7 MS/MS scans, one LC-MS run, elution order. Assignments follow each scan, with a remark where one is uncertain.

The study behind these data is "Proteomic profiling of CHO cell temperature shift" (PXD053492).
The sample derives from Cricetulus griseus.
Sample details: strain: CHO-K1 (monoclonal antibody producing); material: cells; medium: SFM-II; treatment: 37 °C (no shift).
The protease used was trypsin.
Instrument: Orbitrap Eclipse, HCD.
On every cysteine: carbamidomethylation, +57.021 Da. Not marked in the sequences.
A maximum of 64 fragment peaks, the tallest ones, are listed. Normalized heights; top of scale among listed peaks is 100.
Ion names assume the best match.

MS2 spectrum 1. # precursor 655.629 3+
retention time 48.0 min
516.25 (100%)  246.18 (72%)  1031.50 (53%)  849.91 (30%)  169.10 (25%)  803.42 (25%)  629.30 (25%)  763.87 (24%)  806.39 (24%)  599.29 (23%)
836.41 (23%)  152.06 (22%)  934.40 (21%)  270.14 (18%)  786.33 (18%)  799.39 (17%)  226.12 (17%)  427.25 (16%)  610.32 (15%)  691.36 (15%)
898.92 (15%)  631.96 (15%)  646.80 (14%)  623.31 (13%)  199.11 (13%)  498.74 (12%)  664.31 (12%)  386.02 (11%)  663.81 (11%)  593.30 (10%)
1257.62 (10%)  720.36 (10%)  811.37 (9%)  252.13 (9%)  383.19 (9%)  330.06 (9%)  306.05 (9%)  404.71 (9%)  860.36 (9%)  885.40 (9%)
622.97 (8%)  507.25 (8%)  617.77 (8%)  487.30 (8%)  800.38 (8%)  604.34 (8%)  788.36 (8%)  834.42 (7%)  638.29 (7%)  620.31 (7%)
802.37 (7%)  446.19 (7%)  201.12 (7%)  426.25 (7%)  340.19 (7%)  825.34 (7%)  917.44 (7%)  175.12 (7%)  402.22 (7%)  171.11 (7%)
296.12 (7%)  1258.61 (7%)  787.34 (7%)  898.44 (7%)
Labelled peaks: 246.18: y2 +VK; 604.34: y5 +KDD; 691.36: y6 +S; 806.39: y7 +D; 1031.50: y9 +PQ; 516.25: y9^2+; 1257.62: y11 +PE; 629.30: y11^2+; 898.92: y16^2+; 631.96: y17^3+ +P; 169.10: b2 +AP; 270.14: b3 +T; 934.40: b9; 860.36: b16^2+; 788.36: y7-18; 917.44: y8-17; 507.25: y9-18^2+; 620.31: y11-18^2+; 663.81: y12-98^2+; 720.36: y13-98^2+; 763.87: y14-98^2+; 799.39: y15-98^2+; 849.91: y16-98^2+; 898.44: y17-98^2+; 252.13: b3-18; 610.32: b7-98; 787.34: b8-18; 836.41: b9-98; 811.37: b16-98^2+; 622.97: parent-98^3+; 171.11: int PT-28; 199.11: int PT; 201.12: int SL; 226.12: int PQ; 446.19: int DSKD; 623.31: parent-98^3+ isotope; 664.31: y12-98^2+ isotope
Top hit: APTASLS(ph)PEPQDSKDDVK
Assignment confidence: almost certain
Backbone bonds with an ion: 9 of 17 | Measured neutral mass: 1963.865 Da

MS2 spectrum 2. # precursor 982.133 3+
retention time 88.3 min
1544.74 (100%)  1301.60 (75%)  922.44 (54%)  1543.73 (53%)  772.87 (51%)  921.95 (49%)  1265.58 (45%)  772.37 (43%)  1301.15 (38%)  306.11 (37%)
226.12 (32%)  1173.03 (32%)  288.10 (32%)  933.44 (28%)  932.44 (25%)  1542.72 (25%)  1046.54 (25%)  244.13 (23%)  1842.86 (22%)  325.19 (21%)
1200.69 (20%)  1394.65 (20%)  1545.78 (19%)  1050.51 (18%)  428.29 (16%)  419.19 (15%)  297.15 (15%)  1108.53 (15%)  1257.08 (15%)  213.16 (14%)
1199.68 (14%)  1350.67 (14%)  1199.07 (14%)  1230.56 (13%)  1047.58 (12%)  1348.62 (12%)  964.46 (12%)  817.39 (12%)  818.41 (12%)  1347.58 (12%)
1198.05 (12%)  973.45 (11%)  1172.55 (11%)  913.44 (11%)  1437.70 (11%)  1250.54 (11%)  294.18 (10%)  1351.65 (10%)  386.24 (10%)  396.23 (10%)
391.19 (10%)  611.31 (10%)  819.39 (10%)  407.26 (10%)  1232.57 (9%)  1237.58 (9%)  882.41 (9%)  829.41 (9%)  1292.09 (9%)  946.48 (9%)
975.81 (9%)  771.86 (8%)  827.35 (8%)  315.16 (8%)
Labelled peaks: 294.18: y2 +FK; 407.26: y3 +L; 1047.58: y9; 1350.67: y12 +SES; 1437.70: y13 +S; 922.44: y17^2+; 1108.53: y21^2+; 1173.03: y22^2+ +E; 1237.58: y23^2+ +E; 1301.60: y25^2+ +AG; 1394.65: y27^2+ +SV; 244.13: b3 +GVS; 913.44: y17-18^2+; 1257.08: y24-18^2+; 226.12: b3-18; 325.19: b4-18; 396.23: b5-18; 315.16: int SVAG
Top hit: GVSVAGEEDGSLPGDHSSESPQ(deam)VDTVLFK
Assignment confidence: more likely than not
Runners-up: GVSVAGEEDGSLPGDHSSESPQVDTVLFK with an M+1 precursor [less likely]
Deamidation and a 13C precursor both add about 1 Da.
Measured neutral mass: 2943.377 Da

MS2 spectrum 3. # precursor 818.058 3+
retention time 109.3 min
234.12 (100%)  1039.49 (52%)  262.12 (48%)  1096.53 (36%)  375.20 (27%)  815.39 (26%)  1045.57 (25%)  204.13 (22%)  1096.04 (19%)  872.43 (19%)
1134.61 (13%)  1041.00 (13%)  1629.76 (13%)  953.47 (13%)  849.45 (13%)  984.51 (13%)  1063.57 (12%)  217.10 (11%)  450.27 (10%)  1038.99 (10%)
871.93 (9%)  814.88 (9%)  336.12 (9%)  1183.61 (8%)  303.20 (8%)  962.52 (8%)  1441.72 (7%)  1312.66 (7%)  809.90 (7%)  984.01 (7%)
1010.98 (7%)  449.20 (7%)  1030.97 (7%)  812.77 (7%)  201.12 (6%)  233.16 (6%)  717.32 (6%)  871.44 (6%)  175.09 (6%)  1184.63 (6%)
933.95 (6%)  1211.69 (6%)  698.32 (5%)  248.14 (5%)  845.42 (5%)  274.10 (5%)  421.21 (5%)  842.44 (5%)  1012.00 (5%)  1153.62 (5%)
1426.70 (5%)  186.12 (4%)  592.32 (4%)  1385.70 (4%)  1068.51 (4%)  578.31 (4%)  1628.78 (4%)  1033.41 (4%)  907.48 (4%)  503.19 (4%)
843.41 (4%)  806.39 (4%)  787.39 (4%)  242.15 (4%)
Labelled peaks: 204.13: y2 +GK; 303.20: y3 +V; 450.27: y4 +F; 1183.61: y10; 1312.66: y11 +E; 1441.72: y12 +E; 1629.76: y14 +GM; 815.39: y14^2+; 871.93: y15^2+ +I; 953.47: y16^2+ +Y; 1010.98: y17^2+ +D; 1039.49: y18^2+ +G; 1096.04: y19^2+ +I; 262.12: b2 +NF; 375.20: b3 +I; 186.12: y2-18; 1030.97: y18-17^2+; 806.39: b7-17; 234.12: a2; 336.12: int GDY; 449.20: int IGDY; 872.43: y15^2+ isotope; 1096.53: y19^2+ isotope
Top hit: NFIGDYIGMEEHPELQ(deam)QFVGK
Assignment confidence: less likely
Runners-up: NFIGDYIGMEEHPELQQ(deam)FVGK [less likely]
The doubt is over which residue is modified.
Measured neutral mass: 2451.152 Da

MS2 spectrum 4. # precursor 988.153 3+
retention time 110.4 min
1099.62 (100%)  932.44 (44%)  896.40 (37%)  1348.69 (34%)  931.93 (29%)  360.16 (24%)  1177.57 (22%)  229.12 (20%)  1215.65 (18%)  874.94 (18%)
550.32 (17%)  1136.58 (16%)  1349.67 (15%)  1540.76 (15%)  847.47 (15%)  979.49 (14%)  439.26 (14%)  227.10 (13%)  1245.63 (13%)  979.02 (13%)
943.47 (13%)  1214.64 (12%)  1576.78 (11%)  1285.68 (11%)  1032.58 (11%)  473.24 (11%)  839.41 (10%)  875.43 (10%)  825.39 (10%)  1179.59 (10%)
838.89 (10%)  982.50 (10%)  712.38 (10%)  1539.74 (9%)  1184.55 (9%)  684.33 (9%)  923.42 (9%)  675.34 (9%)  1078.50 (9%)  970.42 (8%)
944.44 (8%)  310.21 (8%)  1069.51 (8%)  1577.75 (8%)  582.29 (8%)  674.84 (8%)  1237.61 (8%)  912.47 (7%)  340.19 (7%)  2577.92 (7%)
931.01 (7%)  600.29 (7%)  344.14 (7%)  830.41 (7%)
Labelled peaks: 1099.62: y9; 550.32: y9^2+; 1214.64: y10 +D; 1285.68: y11 +A; 1179.59: y20^2+; 229.12: b2 +DL; 360.16: b3 +M; 473.24: b4 +L; 1069.51: b9; 1184.55: b10 +D; 1539.74: b13 +NIQ; 838.89: b14^2+ +H; 931.93: b16^2+ +AD; 1078.50: b19^2+ +PPV; 923.42: b16-17^2+; 1215.65: y10 isotope
Top hit: DLMLMSHLQDNIQHADPPVQILYNR with an M+1 precursor
Assignment confidence: more likely than not
Runners-up: DLMLMSHLQDN(deam)IQHADPPVQILYNR [less likely]; DLMLMSHLQDNIQ(deam)HADPPVQILYNR [less likely]
Measured neutral mass: 2961.437 Da (M+1 peak)

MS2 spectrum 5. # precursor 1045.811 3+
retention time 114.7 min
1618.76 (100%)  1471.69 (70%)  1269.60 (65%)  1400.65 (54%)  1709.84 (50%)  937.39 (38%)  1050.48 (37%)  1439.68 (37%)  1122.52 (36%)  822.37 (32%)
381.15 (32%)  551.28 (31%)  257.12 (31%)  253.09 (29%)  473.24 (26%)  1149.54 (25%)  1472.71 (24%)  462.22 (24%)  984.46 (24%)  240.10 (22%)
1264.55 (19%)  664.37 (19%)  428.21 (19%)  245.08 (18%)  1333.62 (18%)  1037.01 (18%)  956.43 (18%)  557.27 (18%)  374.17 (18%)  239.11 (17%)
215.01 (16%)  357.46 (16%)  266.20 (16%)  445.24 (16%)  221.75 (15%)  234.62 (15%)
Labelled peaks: 462.22: y4; 822.37: y7 +SLC; 937.39: y8 +D; 1050.48: y9 +I; 1149.54: y10 +V; 257.12: b2 +QQ; 239.11: b2-18; 240.10: b2-17; 557.27: b10-18^2+
Top hit: QQPEPTVHVDAFLYDEDVIDSLCEEGK with an M+2 precursor
Assignment confidence: highly likely
Backbone bonds with an ion: 6 of 26 | Measured neutral mass: 3134.411 Da (M+2 peak)

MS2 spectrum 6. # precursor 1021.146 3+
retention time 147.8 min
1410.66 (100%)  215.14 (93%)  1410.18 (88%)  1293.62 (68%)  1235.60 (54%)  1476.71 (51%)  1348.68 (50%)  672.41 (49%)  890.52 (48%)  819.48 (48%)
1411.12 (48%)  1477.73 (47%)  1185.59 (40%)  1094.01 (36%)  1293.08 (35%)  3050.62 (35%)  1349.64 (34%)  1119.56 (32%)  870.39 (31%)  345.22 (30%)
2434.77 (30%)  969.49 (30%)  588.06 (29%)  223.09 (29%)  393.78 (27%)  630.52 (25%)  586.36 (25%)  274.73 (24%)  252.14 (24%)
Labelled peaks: 345.22: y3 +AVR; 672.41: y6 +VID; 819.48: y7 +F; 890.52: y8 +A; 1348.68: y12; 1119.56: y20^2+; 1235.60: y22^2+ +TM; 1410.18: y25^2+ +SFD; 215.14: a2
Top hit: EISFDTMQQELQIGADDVEAFVIDAVR with a sodium ion in place of a proton (+21.982 Da); the site is not settled
Assignment confidence: about even
Measured neutral mass: 3060.416 Da

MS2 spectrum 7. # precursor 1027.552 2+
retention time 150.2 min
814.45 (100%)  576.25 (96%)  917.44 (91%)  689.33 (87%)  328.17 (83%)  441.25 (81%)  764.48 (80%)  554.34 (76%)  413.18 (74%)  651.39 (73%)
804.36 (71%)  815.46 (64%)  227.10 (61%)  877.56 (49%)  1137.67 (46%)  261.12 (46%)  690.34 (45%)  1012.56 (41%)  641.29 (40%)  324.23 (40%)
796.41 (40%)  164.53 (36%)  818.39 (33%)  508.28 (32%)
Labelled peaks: 261.12: y3 +NGA; 814.45: y8; 1137.67: y11 +PII; 641.29: b5; 804.36: b6 +Y; 917.44: b7 +I; 324.23: int IPI; 328.17: int PMV; 413.18: int PEW; 441.25: int IPMV; 554.34: int PMVLI; 576.25: int PEWY; 651.39: int PIIPMV; 689.33: int PEWYI
Top hit: VEPEWYIPIIPMVLINGA
Assignment confidence: highly likely
Backbone bonds with an ion: 5 of 17 | Measured neutral mass: 2053.089 Da